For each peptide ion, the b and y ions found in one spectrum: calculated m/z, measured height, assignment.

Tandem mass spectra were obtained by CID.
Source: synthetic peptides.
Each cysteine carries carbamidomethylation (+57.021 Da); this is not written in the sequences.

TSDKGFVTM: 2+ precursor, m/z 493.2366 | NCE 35
150.058		17.00 [y1]
189.087		6.00 [b2]
251.106		62.99 [y2]
304.114		2.00 [b3]
350.174		6.00 [y3]
368.187		1.00 [b7(2+)]
418.711		39.99 [b8(2+)]
432.209		5.00 [b4]
442.713		2.00 [y8(2+)]
554.264		2.00 [y5]
636.299		12.00 [b6]
682.359		3.00 [y6]
735.367		100.00 [b7]
797.386		27.00 [y7]
836.415		70.02 [b8]
884.418		2.00 [y8]

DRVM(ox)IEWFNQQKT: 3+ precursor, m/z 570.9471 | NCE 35
248.160		6.00 [y2]
259.623		1.00 [b4(2+)]
272.135		2.00 [b2]
309.664		2.00 [y5(2+)]
316.165		4.00 [b5(2+)]
371.204		4.00 [b3]
376.219		5.00 [y3]
380.687		25.00 [b6(2+)]
383.198		7.00 [y6(2+)]
473.726		35.01 [b7(2+)]
476.238		18.01 [y7(2+)]
504.278		7.00 [y4]
518.239		16.00 [b4]
540.759		7.00 [y8(2+)]
547.260		31.01 [b8(2+)]
597.301		4.00 [y9(2+)]
604.282		12.00 [b9(2+)]
618.321		16.00 [y5]
631.323		17.00 [b5]
668.311		17.00 [b10(2+)]
720.353		4.00 [y11(2+)]
732.340		60.01 [b11(2+)]
760.366		29.00 [b6]
765.389		13.00 [y6]
796.388		100.00 [b12(2+)]
798.404		3.00 [y12(2+)]
946.445		14.00 [b7]
951.468		11.00 [y7]
1093.514		4.00 [b8]

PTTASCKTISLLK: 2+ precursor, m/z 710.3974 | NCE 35
260.197		15.38 [y2]
300.155		15.38 [b3]
337.726		15.38 [y6(2+)]
371.193		7.69 [b4]
373.281		7.69 [y3]
373.679		15.38 [b7(2+)]
401.773		7.69 [y7(2+)]
424.203		15.38 [b8(2+)]
458.225		30.76 [b5]
460.313		46.14 [y4]
480.745		15.38 [b9(2+)]
524.261		15.38 [b10(2+)]
525.305		15.38 [y9(2+)]
560.823		23.07 [y10(2+)]
573.397		38.45 [y5]
580.803		23.07 [b11(2+)]
611.347		100.00 [y11(2+)]
618.255		46.14 [b6]
637.345		38.45 [b12(2+)]
661.871		84.62 [y12(2+)]
674.445		76.90 [y6]
746.350		15.38 [b7]
802.540		23.07 [y7]
847.398		7.69 [b8]
960.482		23.07 [b9]
962.570		38.45 [y8]
1047.514		15.38 [b10]
1049.602		38.45 [y9]
1120.639		23.07 [y10]
1160.598		30.76 [b11]
1221.687		23.07 [y11]
1273.682		30.76 [b12]

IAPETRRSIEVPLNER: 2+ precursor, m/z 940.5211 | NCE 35
577.320		2.06 [b10(2+)]
606.838		1.03 [y10(2+)]
626.854		2.06 [b11(2+)]
628.341		6.19 [y5]
668.373		4.12 [b6]
684.889		2.06 [y11(2+)]
727.410		20.62 [y6]
735.413		12.37 [y12(2+)]
788.944		6.19 [b14(2+)]
824.474		5.15 [b7]
848.460		2.06 [y14(2+)]
853.465		100.00 [b15(2+)]
856.452		2.06 [y7]
883.979		1.03 [y15(2+)]
969.536		2.06 [y8]
1024.590		2.06 [b9]
1056.568		9.28 [y9]
1153.632		10.31 [b10]
1212.670		4.12 [y10]
1252.701		4.12 [b11]
1576.881		9.28 [b14]
1705.923		12.37 [b15]

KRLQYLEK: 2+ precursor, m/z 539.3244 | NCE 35
276.155		21.06 [y2]
285.203		12.28 [b2]
345.208		3.51 [b5(2+)]
389.239		14.04 [y3]
397.226		10.53 [y6(2+)]
398.287		5.26 [b3]
401.750		17.54 [b6(2+)]
466.272		42.11 [b7(2+)]
475.277		63.13 [y7(2+)]
526.346		21.06 [b4]
552.303		5.26 [y4]
680.361		1.75 [y5]
689.409		31.57 [b5]
793.445		14.04 [y6]
802.493		80.71 [b6]
931.536		100.00 [b7]
949.547		33.33 [y7]

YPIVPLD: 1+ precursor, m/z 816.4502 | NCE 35
261.123		3.00 [b2]
344.182		42.99 [y3]
374.207		18.99 [b3]
443.250		16.00 [y4]
473.276		100.00 [b4]
556.334		4.00 [y5]
570.329		2.00 [b5]
653.387		4.00 [y6]
683.413		21.00 [b6]

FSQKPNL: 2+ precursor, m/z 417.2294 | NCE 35
132.102		3.00 [y1]
235.108		52.00 [b2]
236.150		6.00 [y4(2+)]
246.145		1.00 [y2]
294.661		1.00 [b5(2+)]
300.179		5.00 [y5(2+)]
343.198		35.01 [y3]
343.695		4.00 [y6(2+)]
351.682		10.00 [b6(2+)]
363.166		5.00 [b3]
471.293		29.00 [y4]
491.261		3.00 [b4]
588.314		1.00 [b5]
599.351		100.00 [y5]
686.383		36.01 [y6]
702.357		12.00 [b6]

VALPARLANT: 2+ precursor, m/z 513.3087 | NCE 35
171.113		16.47 [b2]
234.108		5.88 [y2]
284.197		34.11 [b3]
371.714		25.88 [y7(2+)]
381.250		1.18 [b4]
396.758		2.35 [b8(2+)]
418.230		2.35 [y4]
428.256		90.58 [y8(2+)]
452.287		2.35 [b5]
453.780		10.59 [b9(2+)]
463.775		2.35 [y9(2+)]
574.331		2.35 [y5]
608.388		2.35 [b6]
645.368		2.35 [y6]
721.472		2.35 [b7]
742.421		100.00 [y7]
792.509		12.94 [b8]
855.505		8.23 [y8]

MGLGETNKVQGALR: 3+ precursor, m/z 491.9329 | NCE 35
189.069		9.00 [b2]
272.664		2.00 [y5(2+)]
302.153		12.00 [b3]
322.198		2.00 [y6(2+)]
359.175		3.00 [b4]
386.245		3.00 [y7(2+)]
416.262		17.00 [y4]
443.267		10.00 [y8(2+)]
465.739		8.00 [b9(2+)]
529.769		4.00 [b10(2+)]
544.320		21.00 [y5]
558.312		11.00 [y10(2+)]
586.823		64.99 [y11(2+)]
643.389		37.01 [y6]
671.875		100.00 [y13(2+)]
831.403		4.00 [b8]
930.471		1.00 [b9]

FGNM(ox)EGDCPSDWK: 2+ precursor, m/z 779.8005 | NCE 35
319.140		7.00 [b3]
333.192		54.00 [y2]
396.671		4.00 [y6(2+)]
448.219		13.00 [y3]
466.175		10.00 [b4]
535.251		7.00 [y4]
547.216		3.00 [y9(2+)]
595.218		11.00 [b5]
620.734		9.00 [y10(2+)]
632.304		100.00 [y5]
652.240		5.00 [b6]
677.756		31.01 [y11(2+)]
706.266		14.00 [y12(2+)]
767.266		22.00 [b7]
792.334		54.00 [y6]
907.361		15.00 [y7]
927.297		17.00 [b8]
964.383		66.99 [y8]
1024.350		2.00 [b9]
1093.426		36.01 [y9]
1111.382		6.00 [b10]
1226.409		56.01 [b11]
1240.461		10.00 [y10]
1412.488		9.00 [b12]